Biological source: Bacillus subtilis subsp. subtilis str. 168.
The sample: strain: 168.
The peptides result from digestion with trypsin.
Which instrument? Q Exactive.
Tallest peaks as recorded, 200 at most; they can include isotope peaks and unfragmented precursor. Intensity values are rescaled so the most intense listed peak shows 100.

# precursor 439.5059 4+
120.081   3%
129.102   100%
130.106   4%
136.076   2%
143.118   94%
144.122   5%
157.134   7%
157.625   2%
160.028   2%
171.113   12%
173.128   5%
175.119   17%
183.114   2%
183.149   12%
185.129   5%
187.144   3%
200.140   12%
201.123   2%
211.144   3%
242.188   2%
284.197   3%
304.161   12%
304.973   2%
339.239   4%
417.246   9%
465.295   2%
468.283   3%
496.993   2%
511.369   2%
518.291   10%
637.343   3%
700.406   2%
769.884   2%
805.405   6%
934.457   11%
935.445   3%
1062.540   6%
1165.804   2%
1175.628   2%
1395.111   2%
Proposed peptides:
1) GILAKPLKEGTETIER, 99%
Mods: none; Matched intensity: 62%; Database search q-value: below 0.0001; Precursor neutral mass: 1753.994 Da; Stretches of unproven order: G1-I2, A4-P6, G10-E12
Identified fragments: a2 = 143.118 | a2 13C = 144.122 | internal LA-CO = 157.134 | b2 = 171.113 | y1 = 175.119 | internal PL-CO = 183.149 | internal LA = 185.129 | internal AK = 200.140 | internal PL = 211.144 | internal LK = 242.188 | b3 = 284.197 | y2 = 304.161 | internal KPL = 339.239 | y3 = 417.246 | internal PLKE = 468.283 | y4 = 518.291 | y7 = 805.405 | y8 = 934.457 | y9 = 1062.540 | y10 = 1175.628